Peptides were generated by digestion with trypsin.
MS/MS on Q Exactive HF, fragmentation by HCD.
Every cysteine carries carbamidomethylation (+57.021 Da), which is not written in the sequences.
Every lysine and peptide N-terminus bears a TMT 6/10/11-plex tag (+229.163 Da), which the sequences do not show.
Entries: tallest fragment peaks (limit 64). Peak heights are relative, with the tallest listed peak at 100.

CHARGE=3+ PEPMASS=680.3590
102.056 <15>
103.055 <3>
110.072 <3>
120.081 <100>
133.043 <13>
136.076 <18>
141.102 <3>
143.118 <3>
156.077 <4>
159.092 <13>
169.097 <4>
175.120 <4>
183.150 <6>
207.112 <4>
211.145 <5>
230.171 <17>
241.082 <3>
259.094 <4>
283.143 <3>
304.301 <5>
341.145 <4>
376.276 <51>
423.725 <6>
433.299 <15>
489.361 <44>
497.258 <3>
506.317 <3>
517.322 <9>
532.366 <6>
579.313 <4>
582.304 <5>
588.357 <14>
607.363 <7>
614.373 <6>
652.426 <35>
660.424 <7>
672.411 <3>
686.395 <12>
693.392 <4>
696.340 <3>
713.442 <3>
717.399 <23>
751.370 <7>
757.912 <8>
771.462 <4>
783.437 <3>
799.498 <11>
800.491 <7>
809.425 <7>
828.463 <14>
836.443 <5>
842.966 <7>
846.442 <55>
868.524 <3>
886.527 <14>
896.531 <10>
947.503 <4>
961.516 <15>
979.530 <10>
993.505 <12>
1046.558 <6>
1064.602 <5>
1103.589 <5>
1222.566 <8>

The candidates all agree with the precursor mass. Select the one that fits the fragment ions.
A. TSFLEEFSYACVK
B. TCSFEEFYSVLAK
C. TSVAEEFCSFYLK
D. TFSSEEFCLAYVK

C, which is TSVAEEFCSFYLK. For the b and y ions, the match counts are 2 for A, 1 for B, 11 for C and 1 for D.

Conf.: 99%
Identified fragments: 102.056 -> imm(E), 120.081 -> imm(F), 133.043 -> imm(C(cam)), 136.076 -> imm(Y), 230.171 -> intact tag, 241.082 -> internal EE-H2O, 259.094 -> internal EE, 376.276 -> y1, 489.361 -> y2, 517.322 -> b3, 588.357 -> b4, 652.426 -> y3, 717.399 -> b5, 799.498 -> y4, 846.442 -> b6, 868.524 -> y5-H2O, 886.527 -> y5, 993.505 -> b7, 1046.558 -> y6, 1222.566 -> b9-H2O